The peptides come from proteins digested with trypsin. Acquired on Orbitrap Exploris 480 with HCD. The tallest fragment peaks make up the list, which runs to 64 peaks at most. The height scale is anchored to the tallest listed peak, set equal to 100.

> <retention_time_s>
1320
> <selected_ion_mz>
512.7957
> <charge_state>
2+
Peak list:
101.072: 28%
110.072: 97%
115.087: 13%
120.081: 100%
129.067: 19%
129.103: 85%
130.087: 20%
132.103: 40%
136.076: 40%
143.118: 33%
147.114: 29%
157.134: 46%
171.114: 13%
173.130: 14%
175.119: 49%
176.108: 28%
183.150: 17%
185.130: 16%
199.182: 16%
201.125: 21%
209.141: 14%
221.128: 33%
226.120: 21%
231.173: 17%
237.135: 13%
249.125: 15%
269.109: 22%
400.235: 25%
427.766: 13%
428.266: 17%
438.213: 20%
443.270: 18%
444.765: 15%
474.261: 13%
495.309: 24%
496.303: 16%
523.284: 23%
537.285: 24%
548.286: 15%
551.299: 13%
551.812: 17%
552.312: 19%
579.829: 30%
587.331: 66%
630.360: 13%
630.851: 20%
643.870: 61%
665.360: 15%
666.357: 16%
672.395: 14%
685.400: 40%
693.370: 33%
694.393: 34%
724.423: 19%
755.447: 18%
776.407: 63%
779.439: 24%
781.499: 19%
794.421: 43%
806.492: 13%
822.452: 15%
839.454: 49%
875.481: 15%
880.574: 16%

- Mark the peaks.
    132.103 y1 +I
  231.173 y2 +V
  129.067 b2 +AG
  438.213 b5 +ATH
  537.285 b6 +V
  693.370 b8 +GV
  794.421 b9 +T
  776.407 b9-18
  875.481 b10-18
  101.072 a2
  110.072 imm. H

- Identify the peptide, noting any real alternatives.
  AGATHVGVTVI
Confidence in the match: 99%
Next best: n/a

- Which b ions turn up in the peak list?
  b2, b5, b6, b8 and b9.

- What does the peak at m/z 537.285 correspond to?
  m/z 537.285, ion b6, the first 6 residues (AGATHV), charge 1+.

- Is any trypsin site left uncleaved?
  Missed sites: 0.

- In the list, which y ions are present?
  y1 and y2.